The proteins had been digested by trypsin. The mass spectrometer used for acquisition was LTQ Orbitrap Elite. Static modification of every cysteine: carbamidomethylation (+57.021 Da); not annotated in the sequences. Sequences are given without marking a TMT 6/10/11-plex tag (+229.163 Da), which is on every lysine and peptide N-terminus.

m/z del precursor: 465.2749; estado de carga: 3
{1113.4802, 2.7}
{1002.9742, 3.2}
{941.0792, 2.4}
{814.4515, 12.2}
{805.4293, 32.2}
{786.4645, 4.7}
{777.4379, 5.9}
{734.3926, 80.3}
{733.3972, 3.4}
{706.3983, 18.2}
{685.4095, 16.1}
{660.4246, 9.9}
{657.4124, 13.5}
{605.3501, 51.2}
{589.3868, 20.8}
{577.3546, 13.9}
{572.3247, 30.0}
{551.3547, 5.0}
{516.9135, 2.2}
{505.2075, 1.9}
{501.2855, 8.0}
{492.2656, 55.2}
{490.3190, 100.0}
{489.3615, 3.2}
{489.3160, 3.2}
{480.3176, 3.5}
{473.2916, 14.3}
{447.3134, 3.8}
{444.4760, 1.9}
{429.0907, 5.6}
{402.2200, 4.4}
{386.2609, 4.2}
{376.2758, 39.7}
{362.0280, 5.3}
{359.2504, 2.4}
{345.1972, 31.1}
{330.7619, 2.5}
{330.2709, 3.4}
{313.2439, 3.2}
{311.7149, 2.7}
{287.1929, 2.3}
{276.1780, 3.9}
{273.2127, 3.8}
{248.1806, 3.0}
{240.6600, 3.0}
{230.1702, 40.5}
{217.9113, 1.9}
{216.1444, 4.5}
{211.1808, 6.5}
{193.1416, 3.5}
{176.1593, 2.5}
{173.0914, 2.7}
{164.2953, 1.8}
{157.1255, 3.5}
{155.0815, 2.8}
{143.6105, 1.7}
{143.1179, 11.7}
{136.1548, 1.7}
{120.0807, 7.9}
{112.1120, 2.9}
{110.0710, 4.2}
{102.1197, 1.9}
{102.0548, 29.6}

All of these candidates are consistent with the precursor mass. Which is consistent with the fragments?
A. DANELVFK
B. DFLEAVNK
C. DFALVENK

Candidate B: DFLEAVNK. Count of matched b and y ions: 3 for A, 9 for B and 4 for C.

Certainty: 99%
Fragment assignments:
ion	m/z
y1+	376.2758
y2+	490.3190
y3+	589.3868
y4+	660.4246
b1+	345.1972
b2+	492.2656
b3+	605.3501
b4+	734.3926
b5+	805.4293
y1-NH3+	359.2504
y2-NH3+	473.2916
a3+	577.3546
a4+	706.3983
a5+	777.4379
imm. E	102.0548
imm. F	120.0807
whole tag	230.1702